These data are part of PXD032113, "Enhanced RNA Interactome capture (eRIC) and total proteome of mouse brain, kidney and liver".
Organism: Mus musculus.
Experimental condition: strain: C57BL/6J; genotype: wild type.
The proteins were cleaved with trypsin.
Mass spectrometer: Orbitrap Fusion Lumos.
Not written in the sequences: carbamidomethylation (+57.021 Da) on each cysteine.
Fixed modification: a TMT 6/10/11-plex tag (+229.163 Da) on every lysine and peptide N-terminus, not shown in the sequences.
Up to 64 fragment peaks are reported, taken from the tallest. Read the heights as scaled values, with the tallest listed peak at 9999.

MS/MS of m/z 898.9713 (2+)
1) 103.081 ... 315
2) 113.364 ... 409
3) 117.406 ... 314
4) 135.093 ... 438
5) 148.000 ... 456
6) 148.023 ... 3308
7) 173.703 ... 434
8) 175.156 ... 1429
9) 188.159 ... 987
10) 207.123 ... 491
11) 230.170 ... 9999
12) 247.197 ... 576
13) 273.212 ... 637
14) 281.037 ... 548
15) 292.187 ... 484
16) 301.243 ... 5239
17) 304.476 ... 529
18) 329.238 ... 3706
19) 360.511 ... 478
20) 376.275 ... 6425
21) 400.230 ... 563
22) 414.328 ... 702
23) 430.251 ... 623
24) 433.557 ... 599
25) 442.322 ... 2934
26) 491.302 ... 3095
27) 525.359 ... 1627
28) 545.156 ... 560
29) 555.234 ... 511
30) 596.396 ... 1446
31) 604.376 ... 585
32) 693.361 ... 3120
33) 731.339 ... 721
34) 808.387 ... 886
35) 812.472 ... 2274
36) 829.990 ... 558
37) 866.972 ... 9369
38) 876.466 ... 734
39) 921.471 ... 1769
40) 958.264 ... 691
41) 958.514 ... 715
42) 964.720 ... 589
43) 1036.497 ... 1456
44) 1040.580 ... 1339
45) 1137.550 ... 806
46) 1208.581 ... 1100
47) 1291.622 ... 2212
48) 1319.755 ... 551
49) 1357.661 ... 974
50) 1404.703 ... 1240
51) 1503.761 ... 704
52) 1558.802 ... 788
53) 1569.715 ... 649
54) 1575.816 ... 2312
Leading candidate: VLM[Oxidation]ATDLDSDDK
Est. probability: 0.99
Competing matches: nothing close
Modified residues: oxidation on M3
Molecular formula: C70[13C]8H131N15[15N]2O28S
Monoisotopic mass: 1795.9279 Da
Precursor error: +0.1 ppm
Intensity explained: 73%
From protein: FRAS1-related extracellular matrix protein 2 (Frem2, Q6NVD0)
Protein's organism: Mus musculus
Neutral mass: 1795.928 Da
Residues whose order the peaks leave open: S9-D10
Assignments:
1) 103.081 ... 315 [n/a]
2) 113.364 ... 409 [n/a]
3) 117.406 ... 314 [n/a]
4) 135.093 ... 438 [n/a]
5) 148.000 ... 456 [n/a]
6) 148.023 ... 3308 [n/a]
7) 173.703 ... 434 [n/a]
8) 175.156 ... 1429 [n/a]
9) 188.159 ... 987 [n/a]
10) 207.123 ... 491 [n/a]
11) 230.170 ... 9999 [tag ion]
12) 247.197 ... 576 [n/a]
13) 273.212 ... 637 [n/a]
14) 281.037 ... 548 [n/a]
15) 292.187 ... 484 [n/a]
16) 301.243 ... 5239 [a1]
17) 304.476 ... 529 [n/a]
18) 329.238 ... 3706 [b1]
19) 360.511 ... 478 [n/a]
20) 376.275 ... 6425 [y1]
21) 400.230 ... 563 [n/a]
22) 414.328 ... 702 [a2]
23) 430.251 ... 623 [n/a]
24) 433.557 ... 599 [n/a]
25) 442.322 ... 2934 [b2]
26) 491.302 ... 3095 [y2]
27) 525.359 ... 1627 [b3-CH4SO]
28) 545.156 ... 560 [n/a]
29) 555.234 ... 511 [n/a]
30) 596.396 ... 1446 [b4-CH4SO]
31) 604.376 ... 585 [n/a]
32) 693.361 ... 3120 [y4]
33) 731.339 ... 721 [n/a]
34) 808.387 ... 886 [y5]
35) 812.472 ... 2274 [b6-CH4SO]
36) 829.990 ... 558 [n/a]
37) 866.972 ... 9369 [parent-CH4SO++]
38) 876.466 ... 734 [b6]
39) 921.471 ... 1769 [y6]
40) 958.264 ... 691 [n/a]
41) 958.514 ... 715 [n/a]
42) 964.720 ... 589 [n/a]
43) 1036.497 ... 1456 [y7]
44) 1040.580 ... 1339 [b8-CH4SO]
45) 1137.550 ... 806 [y8]
46) 1208.581 ... 1100 [y9]
47) 1291.622 ... 2212 [y10-CH4SO]
48) 1319.755 ... 551 [n/a]
49) 1357.661 ... 974 [b11-CH4SO]
50) 1404.703 ... 1240 [y11-CH4SO]
51) 1503.761 ... 704 [n/a]
52) 1558.802 ... 788 [n/a]
53) 1569.715 ... 649 [n/a]
54) 1575.816 ... 2312 [n/a]